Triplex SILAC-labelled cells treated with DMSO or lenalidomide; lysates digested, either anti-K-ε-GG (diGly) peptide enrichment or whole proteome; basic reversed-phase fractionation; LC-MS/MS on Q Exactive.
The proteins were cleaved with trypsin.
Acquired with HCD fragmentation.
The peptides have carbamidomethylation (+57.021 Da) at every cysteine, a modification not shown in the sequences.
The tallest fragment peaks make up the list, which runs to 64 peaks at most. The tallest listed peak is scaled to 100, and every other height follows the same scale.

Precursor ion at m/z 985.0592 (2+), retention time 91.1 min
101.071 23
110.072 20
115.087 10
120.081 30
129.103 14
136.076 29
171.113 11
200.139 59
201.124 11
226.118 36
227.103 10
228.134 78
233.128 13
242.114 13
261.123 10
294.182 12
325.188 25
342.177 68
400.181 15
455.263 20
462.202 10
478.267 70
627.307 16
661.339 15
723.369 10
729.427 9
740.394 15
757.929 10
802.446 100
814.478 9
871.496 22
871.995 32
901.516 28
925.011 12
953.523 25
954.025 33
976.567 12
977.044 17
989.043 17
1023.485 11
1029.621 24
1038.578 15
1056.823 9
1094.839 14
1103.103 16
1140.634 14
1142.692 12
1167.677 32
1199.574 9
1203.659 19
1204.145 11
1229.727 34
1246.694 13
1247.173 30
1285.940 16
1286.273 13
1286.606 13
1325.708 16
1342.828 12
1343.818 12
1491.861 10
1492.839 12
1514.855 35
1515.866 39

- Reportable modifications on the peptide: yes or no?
  None to report.

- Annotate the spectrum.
  y2+ +FK (294.182); y4+ +PS (478.267); y7+ +PNL (802.446); y8+ +V (901.516); y9+ +K (1029.621); y10+ +I (1142.692); y11+ +S (1229.727); y13++ +DI (729.427); y14+ +G (1514.855); y14++ (757.929); y15++ +I (814.478); y16++ +N (871.496); b2+ +NI (228.134); b3+ +N (342.177); b4+ +I (455.263); b6+ +GD (627.307); b7+ +I (740.394); b11+ (1167.677); b14+ +PNL (1491.861); y1-H2O+ (129.103); b7-NH3+ (723.369); a2+ (200.139); int(IG) (171.113); int(IS) (201.124); int(PNL) (325.188); int(NIGD) (400.181); F immonium (120.081); y16++ isotope (871.995); y14+ isotope (1515.866)

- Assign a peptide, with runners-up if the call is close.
  NINIGDISIKVPNLPSFK [0.99]

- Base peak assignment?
  You are looking at y7+ at m/z 802.446, which corresponds to the last 7 residues (PNLPSFK), charge 1+.